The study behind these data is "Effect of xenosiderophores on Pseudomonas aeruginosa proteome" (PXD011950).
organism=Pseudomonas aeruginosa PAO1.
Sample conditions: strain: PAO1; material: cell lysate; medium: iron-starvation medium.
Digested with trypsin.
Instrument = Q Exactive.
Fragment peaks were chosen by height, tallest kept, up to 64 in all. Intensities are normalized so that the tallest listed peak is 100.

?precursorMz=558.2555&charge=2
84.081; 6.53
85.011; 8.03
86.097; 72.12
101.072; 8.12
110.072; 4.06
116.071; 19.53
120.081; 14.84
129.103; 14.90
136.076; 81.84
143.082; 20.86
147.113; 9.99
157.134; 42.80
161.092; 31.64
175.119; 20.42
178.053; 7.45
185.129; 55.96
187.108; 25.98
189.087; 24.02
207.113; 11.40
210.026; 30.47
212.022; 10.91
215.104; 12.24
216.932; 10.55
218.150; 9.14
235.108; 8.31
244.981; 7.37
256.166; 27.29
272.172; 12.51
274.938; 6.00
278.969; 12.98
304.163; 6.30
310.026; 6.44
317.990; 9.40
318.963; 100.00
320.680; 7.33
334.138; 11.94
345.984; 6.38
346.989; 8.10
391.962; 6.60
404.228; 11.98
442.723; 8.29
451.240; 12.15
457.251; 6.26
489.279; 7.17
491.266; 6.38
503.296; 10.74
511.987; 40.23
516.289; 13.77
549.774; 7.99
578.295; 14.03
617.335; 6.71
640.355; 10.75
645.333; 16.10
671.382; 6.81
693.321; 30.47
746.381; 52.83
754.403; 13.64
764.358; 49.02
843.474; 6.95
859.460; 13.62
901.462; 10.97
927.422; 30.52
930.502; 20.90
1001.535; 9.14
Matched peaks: 84.08 [Imm-K-NH3], 129.10 [y1-H2O+], 136.08 [Imm-Y], 147.11 [y1+], 161.09 [a2+], 189.09 [b2+], 218.15 [y2+], 334.14 [b3-H2O+], 404.23 [y3+], 491.27 [y4+], 578.30 [y5+], 693.32 [y6+], 764.36 [y7+], 927.42 [y8+]
Hits:
1. STYADSSWAK 99%
Calculated monoisotopic mass: 1114.4931 Da
Precursor error: +3.0 ppm
Bonds covered: 8 of 9
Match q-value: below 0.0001
Source protein: Outer membrane assembly lipoprotein YfiO (PA5441, Q9HTC5)
Measured neutral mass: 1114.496 Da
Order taken from the database: S1-T2